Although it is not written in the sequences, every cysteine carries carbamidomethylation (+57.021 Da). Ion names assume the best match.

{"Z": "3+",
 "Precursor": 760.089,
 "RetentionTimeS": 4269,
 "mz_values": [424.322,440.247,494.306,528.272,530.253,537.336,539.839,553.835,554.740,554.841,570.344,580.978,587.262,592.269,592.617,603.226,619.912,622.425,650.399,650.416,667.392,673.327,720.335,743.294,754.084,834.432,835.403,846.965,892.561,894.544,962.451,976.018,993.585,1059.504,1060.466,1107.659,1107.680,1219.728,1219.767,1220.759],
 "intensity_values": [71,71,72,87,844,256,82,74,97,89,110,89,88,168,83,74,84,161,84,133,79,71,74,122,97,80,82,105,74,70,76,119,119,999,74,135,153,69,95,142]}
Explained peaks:
y5+ 592.269
y6+ +Q 720.335
y8+ +EI 962.451
y9+ +P 1059.504
y9++ 530.253
y17++ 976.018
b5+ 570.344
b6+ +P 667.392
b9+ +KPT 993.585
b10++ +I 553.835
b11+ +I 1219.767
b12-NH3++ 650.399
precursor-H2O+++ 754.084
int. PKPTI 537.336
int. PKPTII 650.416
int. PEIQCD 743.294
Sequence: LTIELPKPTIIPEIQCDLGK 99%
PTMs: only the fixed ones
Molecular formula: C103H176N24O31S
Share of listed intensity explained: 61%
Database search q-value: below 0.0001
Observed mass: 2277.245 Da

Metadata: Recorded for this sample: organism: Macaca fascicularis; material: sperm. Proteins were cut into peptides with trypsin. Spectra were acquired on timsTOF Pro.